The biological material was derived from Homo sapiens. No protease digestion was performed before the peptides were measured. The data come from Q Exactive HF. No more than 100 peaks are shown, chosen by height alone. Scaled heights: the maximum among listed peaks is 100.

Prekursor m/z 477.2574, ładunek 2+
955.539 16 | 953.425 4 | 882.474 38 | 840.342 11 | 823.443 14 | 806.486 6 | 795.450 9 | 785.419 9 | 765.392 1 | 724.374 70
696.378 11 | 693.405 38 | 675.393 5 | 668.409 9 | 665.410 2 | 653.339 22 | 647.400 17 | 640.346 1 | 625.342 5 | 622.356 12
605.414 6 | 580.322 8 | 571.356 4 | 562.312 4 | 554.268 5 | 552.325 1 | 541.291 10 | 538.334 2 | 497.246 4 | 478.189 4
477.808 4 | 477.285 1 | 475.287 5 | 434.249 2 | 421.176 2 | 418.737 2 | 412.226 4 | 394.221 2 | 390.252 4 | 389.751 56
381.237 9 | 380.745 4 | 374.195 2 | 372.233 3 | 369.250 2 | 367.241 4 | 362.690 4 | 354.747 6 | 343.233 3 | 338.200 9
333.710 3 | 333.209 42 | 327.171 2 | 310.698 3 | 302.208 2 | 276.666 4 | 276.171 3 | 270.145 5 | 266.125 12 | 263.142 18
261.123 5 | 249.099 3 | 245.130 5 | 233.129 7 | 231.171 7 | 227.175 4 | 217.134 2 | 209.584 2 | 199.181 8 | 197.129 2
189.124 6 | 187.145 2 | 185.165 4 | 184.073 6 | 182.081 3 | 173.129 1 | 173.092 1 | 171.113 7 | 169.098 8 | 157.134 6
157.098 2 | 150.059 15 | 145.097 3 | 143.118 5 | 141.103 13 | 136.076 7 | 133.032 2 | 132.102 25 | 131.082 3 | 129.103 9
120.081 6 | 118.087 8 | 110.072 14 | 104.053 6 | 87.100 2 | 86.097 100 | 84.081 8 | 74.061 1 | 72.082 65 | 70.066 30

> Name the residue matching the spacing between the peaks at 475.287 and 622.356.
For a gap of 147.069, the match is phenylalanine (F), with residue mass 147.068.

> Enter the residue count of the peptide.
9 residues.

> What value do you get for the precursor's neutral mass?
(m/z − 1.00728) × 2 = 952.500 Da.

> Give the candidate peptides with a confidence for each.
APYFKGTAV (near certain)

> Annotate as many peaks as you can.
imm V (72.082); y8 (882.474); imm P (70.066); a2 (141.103); y6 (622.356); y7 (785.419); y1 (118.087); b2 (169.098); imm K-17 (84.081); imm Y (136.076); y2-18 (171.113); imm F (120.081); y2 (189.124); y5 (475.287); b7-18^2+ (374.195); b7 (765.392); imm T (74.061)

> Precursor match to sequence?
-1.6 ppm, based on a calculated m/z of 477.2582.

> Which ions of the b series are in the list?
b2 and b7.

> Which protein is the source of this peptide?
Thioredoxin-dependent peroxide reductase, mitochondrial (PRDX3, P30048), residues 69 to 77.

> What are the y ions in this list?
y1, y2, y5, y6, y7 and y8.